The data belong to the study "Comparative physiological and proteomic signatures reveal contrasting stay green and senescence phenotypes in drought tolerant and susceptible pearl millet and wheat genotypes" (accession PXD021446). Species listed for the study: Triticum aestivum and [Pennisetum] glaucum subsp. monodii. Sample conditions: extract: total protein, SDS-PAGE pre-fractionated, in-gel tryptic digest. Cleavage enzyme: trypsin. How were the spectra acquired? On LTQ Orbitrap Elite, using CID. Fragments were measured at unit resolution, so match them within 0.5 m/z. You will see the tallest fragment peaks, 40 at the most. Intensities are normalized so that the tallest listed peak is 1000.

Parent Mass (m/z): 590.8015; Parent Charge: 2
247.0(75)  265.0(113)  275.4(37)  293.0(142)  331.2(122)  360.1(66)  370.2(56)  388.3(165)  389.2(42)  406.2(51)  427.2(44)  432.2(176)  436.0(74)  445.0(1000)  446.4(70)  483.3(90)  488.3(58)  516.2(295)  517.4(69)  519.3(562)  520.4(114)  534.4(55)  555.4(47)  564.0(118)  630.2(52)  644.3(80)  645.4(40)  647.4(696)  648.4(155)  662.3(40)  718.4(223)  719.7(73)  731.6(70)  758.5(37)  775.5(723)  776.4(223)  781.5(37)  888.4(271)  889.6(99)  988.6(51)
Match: EYLGAQSTGVR, 0.99
Chemical formula: C50H81N15O18
Mass error: +0.0 ppm
Explained intensity: 83%
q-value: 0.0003
Stretches of unproven order: E1-Y2, G9-R11
Assignments: y9^2+ (445.0), y8 (775.5), y6 (647.4), y5 (519.3), b5-H2O (516.2), y9 (888.4), y7 (718.4), y8 isotope (776.4), y4 (432.2), b3-H2O or y8^2+ (388.3), y6 isotope (648.4), b2 (293.0), y3 (331.2), y5 isotope (520.4), a2 (265.0), y9 isotope (889.6), b6-H2O (644.3), b5-H2O isotope (517.4), y6-NH3 (630.2), b10-H2O (988.6), b3 (406.2), b6 (662.3)